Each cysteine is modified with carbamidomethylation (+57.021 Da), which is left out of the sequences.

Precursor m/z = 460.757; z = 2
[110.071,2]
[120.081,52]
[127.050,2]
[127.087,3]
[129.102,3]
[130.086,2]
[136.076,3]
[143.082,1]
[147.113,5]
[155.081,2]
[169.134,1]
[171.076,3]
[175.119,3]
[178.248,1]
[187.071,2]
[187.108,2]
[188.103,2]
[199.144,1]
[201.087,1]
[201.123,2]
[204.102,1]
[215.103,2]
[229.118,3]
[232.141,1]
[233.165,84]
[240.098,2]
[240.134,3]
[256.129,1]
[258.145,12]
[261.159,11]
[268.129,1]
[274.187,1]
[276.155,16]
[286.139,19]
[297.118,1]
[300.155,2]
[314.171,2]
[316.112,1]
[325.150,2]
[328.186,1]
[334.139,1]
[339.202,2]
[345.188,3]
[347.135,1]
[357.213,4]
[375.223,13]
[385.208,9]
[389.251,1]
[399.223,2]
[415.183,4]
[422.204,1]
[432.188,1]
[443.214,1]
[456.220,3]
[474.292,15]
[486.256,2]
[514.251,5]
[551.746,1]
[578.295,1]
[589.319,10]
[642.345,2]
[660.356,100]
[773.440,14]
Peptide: FIADVVEK, firm, 99%
Chemical formula: C43H69N9O13 | Bond coverage: 7 of 7 | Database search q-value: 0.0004 | Neutral mass: 919.499 Da | Specificity: one end was not made by the enzyme
Peak annotations:
F immonium 120.081
y1-18 129.102
y1-17 130.086
y1 147.113
int. AD 187.071
int. DV-28 187.108
int. VV 199.144
int. VE-28 201.123
int. DV 215.103
int. VE 229.118
a2 233.165
y2-18 258.145
b2 261.159
y2 276.155
int. ADV 286.139
int. IAD 300.155
int. DVV 314.171
int. VVE 328.186
y3-18 357.213
y3 375.223
int. ADVV 385.208
int. IADV 399.223
int. DVVE 443.214
y4 474.292
y5 589.319
y6-18 642.345
y6 660.356
y7 773.440

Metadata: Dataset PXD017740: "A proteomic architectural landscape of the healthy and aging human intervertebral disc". This one is from Homo sapiens. Experimental condition: material: intervertebral disc; extract: 4M guanidine hydrochloride extract, tryptic peptides; fraction: high pH reversed-phase fraction 2. Cleaved with trypsin. Instrument: Orbitrap Fusion Lumos; fragmentation: HCD.